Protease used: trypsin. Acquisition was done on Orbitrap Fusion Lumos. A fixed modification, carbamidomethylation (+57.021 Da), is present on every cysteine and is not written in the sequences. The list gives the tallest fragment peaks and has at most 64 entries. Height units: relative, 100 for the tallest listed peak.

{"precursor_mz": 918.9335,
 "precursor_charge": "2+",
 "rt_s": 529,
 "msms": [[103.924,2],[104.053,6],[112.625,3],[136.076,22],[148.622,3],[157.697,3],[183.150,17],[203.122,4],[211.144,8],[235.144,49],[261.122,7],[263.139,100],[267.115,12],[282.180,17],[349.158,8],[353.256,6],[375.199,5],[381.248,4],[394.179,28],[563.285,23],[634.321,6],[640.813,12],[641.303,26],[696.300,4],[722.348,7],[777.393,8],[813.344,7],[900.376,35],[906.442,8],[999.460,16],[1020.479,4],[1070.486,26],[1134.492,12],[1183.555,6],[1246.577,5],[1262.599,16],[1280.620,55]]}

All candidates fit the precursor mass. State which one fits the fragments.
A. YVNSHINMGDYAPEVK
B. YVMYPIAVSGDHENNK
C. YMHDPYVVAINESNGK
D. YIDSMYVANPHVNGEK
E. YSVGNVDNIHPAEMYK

Option B. Per candidate, the matched b and y ions number 1 for A, 12 for B, 0 for C, 0 for D and 1 for E.

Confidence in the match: 99%
Peak annotations:
mz,ion
263.139,b2
1280.620,y12
235.144,a2
900.376,y8
394.179,b3
641.303,y5
1070.486,y10
136.076,imm(Y)
183.150,int. PI-28
282.180,int. PIA
999.460,y9
1262.599,y12-18
640.813,y12^2
211.144,int. PI
813.344,y7
722.348,y13^2
261.122,int. YP
104.053,imm(M)
1183.555,y11
375.199,y3
381.248,int. PIAV